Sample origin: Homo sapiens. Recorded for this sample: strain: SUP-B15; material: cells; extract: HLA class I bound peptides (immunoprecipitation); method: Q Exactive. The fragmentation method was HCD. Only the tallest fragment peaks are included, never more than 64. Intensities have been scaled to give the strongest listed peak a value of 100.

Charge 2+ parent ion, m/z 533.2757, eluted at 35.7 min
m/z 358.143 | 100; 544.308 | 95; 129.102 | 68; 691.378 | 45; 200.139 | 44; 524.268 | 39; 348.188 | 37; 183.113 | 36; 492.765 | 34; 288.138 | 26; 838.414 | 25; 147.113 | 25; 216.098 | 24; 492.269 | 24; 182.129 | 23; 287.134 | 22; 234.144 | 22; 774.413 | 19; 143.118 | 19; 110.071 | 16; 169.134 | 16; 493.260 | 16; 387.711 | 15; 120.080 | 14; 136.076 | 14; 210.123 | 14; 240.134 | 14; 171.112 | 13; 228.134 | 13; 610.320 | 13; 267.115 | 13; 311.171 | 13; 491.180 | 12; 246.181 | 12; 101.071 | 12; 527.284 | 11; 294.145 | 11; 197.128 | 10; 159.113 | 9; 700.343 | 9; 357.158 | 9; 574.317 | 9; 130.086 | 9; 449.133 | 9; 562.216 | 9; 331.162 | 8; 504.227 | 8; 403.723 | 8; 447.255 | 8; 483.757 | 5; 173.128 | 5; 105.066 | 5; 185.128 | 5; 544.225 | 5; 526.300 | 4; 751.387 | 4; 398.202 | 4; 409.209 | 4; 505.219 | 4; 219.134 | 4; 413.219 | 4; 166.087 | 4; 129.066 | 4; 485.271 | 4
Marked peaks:
* 358.143 = b3-NH3
* 544.308 = y5
* 129.102 = y1-H2O
* 691.378 = y6
* 200.139 = a2
* 524.268 = precursor-H2O^2
* 348.188 = y3
* 838.414 = y7
* 147.113 = y1
* 234.144 = y2
* 774.413 = y7-CH4SO
* 169.134 = PV-CO internal
* 120.080 = F immonium
* 210.123 = b2-H2O
* 228.134 = b2
* 311.171 = b3-CH4SO
* 101.071 = a1
* 527.284 = y5-NH3
* 197.128 = PV internal
* 700.343 = b6-H2O
* 357.158 = b3-H2O
* 130.086 = y1-NH3
* 331.162 = y3-NH3
* 504.227 = b4-H2O
* 447.255 = y4
* 526.300 = y5-H2O
* 398.202 = PVNS internal
Top candidate: QVM(+15.99)FPVNSK
Assignment confidence: 99%
Mods: oxidation on M3
Elemental formula: C47H76N12O14S
Bonds covered: 7 of 8
Protein match: Zinc finger BED domain-containing protein 4 (ZBED4, O75132)
Measured neutral mass: 1064.537 Da